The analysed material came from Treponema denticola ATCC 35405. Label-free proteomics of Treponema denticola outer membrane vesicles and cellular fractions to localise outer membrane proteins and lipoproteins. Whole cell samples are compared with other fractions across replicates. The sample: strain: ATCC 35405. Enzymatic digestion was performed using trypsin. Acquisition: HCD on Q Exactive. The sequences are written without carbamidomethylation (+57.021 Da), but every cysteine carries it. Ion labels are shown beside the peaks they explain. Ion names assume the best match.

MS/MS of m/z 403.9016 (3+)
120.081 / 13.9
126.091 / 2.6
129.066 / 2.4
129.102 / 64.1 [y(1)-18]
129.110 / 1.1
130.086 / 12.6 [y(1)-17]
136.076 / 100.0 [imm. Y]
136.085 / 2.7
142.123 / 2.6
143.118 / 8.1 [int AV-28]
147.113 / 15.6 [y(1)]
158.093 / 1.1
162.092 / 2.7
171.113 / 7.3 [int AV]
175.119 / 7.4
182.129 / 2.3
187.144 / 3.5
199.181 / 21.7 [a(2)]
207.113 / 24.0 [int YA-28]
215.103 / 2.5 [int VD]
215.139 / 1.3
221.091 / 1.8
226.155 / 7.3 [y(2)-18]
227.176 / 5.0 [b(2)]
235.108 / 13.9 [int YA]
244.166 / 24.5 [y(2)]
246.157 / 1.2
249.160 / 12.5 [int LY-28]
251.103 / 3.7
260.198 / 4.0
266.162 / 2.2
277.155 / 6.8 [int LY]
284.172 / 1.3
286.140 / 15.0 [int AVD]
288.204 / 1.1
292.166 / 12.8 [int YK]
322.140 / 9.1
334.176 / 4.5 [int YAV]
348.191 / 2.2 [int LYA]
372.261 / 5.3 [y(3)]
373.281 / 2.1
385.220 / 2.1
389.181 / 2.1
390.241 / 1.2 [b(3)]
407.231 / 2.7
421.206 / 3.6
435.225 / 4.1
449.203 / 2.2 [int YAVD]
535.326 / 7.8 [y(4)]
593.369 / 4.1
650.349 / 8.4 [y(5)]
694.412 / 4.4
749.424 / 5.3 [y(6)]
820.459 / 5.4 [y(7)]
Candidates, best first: {"ILYAVDYKPK": "near certain, 99%"}
Chemical formula: C59H92N12O15 | Calculated mass: 1208.6805 Da | Explained intensity: 81% | Bond coverage: 8 of 9 | Protein match: Pyridine nucleotide-disulphide oxidoreductase family protein (TDE_2167, Q73KQ0) | Protein positions: 10-19 | Order taken from the database: none